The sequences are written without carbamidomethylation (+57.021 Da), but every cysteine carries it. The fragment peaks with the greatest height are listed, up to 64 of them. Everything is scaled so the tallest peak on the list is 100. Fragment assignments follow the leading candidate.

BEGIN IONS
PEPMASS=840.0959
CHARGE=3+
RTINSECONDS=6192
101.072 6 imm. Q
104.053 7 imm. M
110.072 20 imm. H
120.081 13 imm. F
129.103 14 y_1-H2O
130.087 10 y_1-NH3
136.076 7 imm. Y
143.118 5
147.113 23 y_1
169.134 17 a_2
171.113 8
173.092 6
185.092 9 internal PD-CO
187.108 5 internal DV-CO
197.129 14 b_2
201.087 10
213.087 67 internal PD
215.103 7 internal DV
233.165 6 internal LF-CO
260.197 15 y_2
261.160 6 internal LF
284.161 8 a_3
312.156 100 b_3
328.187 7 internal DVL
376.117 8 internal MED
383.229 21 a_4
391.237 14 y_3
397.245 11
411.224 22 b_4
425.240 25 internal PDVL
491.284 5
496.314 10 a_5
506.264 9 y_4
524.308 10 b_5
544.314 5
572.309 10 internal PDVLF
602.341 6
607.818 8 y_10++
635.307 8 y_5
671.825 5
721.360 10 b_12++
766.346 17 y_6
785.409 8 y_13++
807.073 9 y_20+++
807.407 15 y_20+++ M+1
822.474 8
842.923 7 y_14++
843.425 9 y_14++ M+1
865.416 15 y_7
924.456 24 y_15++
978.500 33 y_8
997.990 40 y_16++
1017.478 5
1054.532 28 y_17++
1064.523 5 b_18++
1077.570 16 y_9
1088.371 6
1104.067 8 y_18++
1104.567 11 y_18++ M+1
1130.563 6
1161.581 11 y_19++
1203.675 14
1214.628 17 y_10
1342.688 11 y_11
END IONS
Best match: VPDVLFYDNIQHVIVMEDMLK
Certainty: 0.99
Lower-ranked matches: none found
Mass error: +0.4 ppm; Intensity explained: 89%; Cleavages seen: 19 of 20

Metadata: The analysed material came from Homo sapiens. Sample conditions: material: kidney tissue; method: LC-MS/MS, Q Exactive HF. Protease used: trypsin. The technique used to fragment the peptides was HCD.